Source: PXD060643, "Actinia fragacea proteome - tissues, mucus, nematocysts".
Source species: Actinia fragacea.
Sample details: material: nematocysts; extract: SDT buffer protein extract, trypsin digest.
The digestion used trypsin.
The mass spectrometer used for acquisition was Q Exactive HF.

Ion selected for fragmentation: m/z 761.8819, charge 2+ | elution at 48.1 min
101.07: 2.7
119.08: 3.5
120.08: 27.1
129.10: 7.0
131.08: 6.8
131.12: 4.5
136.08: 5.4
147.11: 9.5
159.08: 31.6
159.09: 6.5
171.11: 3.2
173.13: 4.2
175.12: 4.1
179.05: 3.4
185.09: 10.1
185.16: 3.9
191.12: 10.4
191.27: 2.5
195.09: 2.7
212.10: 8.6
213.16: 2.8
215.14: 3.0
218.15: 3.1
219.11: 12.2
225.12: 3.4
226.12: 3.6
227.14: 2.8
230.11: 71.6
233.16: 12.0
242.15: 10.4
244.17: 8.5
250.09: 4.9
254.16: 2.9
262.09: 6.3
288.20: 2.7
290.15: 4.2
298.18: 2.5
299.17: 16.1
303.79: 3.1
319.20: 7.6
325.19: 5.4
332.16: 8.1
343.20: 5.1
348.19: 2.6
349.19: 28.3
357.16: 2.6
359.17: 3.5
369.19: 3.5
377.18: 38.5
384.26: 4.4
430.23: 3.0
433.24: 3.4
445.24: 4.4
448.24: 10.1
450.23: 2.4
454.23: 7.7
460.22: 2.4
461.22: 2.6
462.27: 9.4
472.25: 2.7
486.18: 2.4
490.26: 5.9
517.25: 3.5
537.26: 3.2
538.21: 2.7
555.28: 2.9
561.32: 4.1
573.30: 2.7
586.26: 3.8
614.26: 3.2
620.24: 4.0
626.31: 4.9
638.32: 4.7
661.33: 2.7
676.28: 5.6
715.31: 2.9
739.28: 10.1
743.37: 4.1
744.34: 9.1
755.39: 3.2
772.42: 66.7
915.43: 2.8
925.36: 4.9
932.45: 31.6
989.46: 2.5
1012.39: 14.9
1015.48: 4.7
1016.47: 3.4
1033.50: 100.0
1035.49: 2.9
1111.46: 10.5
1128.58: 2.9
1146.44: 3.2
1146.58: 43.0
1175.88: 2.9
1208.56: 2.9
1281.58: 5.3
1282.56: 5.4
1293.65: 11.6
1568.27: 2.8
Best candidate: SAAFITC(cam)PNLETAK
Conf.: 99%
PTMs: carbamidomethylation on C7
Calculated mass: 1521.7497 Da
Bond coverage: 11 of 13
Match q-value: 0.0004
Protein match: Protein CutA homolog (LOC116297729, A0A6P8I2X6)
Residues: 34-47
Termini: one end was not made by the enzyme
Identified fragments:
120.08  F immonium
129.10  y1-H2O
131.08  a2
147.11  y1
159.08  b2
191.12  AF-CO internal
212.10  b3-H2O
215.14  IT internal
218.15  y2
219.11  AF internal
230.11  b3
262.09  TC(cam) internal
290.15  AAF internal
319.20  y3
325.19  PNL internal
349.19  a4
359.17  b4-H2O
377.18  b4
430.23  y4-H2O
433.24  AFIT internal
448.24  y4
454.23  PNLE internal
462.27  a5
472.25  b5-H2O
490.26  b5
517.25  y9++
555.28  PNLET internal
561.32  y5
573.30  b6-H2O
626.31  PNLETA internal
638.32  y11-H2O++
755.39  y7-NH3
772.42  y7
932.45  y8
1015.48  y9-H2O
1016.47  y9-NH3
1033.50  y9
1128.58  y10-H2O
1146.58  y10
1293.65  y11